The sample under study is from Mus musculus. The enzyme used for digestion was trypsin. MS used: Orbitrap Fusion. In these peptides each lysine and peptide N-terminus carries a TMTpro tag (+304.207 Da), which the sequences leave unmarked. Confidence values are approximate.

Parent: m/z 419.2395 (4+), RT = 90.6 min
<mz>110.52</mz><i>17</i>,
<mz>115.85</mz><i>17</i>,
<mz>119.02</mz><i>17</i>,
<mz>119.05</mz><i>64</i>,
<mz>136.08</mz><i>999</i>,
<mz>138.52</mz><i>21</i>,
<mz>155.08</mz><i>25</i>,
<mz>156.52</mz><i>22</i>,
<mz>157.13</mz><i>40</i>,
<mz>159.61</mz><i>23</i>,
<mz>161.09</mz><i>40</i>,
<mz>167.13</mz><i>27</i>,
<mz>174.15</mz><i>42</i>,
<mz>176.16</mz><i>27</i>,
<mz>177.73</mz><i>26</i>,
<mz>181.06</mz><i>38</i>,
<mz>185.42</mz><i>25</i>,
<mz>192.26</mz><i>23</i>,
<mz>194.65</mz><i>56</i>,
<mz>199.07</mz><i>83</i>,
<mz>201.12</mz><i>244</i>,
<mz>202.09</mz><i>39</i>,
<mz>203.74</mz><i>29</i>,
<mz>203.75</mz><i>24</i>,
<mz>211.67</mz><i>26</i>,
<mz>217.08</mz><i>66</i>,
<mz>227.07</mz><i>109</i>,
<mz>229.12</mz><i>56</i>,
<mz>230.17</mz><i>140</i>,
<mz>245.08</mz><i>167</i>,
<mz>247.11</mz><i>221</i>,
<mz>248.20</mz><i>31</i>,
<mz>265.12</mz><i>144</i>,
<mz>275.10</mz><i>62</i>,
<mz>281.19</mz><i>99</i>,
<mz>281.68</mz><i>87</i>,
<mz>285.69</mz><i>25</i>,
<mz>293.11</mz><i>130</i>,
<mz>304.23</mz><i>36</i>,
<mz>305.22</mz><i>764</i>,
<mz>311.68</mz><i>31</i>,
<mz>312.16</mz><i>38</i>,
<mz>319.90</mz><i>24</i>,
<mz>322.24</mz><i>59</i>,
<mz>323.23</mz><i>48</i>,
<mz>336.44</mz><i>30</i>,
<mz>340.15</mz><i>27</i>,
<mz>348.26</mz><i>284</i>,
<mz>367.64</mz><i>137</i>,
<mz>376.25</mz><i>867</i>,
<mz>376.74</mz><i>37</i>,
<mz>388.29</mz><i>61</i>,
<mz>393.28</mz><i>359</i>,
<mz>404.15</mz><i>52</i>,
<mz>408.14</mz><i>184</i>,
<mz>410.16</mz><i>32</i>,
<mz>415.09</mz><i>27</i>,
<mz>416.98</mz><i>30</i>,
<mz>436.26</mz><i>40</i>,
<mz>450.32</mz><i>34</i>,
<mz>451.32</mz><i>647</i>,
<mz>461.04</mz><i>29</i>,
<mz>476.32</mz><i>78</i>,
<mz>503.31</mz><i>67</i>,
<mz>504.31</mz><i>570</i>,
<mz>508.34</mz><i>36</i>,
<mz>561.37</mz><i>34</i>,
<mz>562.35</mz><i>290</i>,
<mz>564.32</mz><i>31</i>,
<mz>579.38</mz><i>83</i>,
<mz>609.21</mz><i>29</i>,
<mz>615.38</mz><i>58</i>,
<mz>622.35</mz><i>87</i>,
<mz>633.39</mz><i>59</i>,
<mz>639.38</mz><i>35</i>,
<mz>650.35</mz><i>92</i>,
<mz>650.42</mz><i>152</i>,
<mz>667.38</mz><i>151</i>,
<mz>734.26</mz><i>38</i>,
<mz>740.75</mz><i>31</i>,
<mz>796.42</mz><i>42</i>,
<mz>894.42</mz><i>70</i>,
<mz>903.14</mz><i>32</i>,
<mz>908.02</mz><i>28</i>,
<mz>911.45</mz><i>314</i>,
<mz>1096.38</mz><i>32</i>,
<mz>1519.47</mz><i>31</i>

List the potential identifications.
AQYEDIAQK - 99%

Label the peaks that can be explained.
136.08 Y immonium, 201.12 internal DI-CO, 217.08 internal ED-CO, 227.07 internal ED-H2O, 229.12 internal DI, 245.08 internal ED, 265.12 internal YE-CO, 275.10 internal YE-H2O, 281.68 y2-NH3^2, 293.11 internal YE, 305.22 whole tag, 348.26 a1, 376.25 b1, 408.14 internal YED, 451.32 y1, 476.32 a2, 504.31 b2, 561.37 y2-H2O, 562.35 y2-NH3, 579.38 y2, 633.39 y3-NH3, 639.38 a3, 650.35 b3-NH3, 650.42 y3, 667.38 b3, 796.42 b4, 894.42 b5-NH3, 911.45 b5

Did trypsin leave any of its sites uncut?
Zero.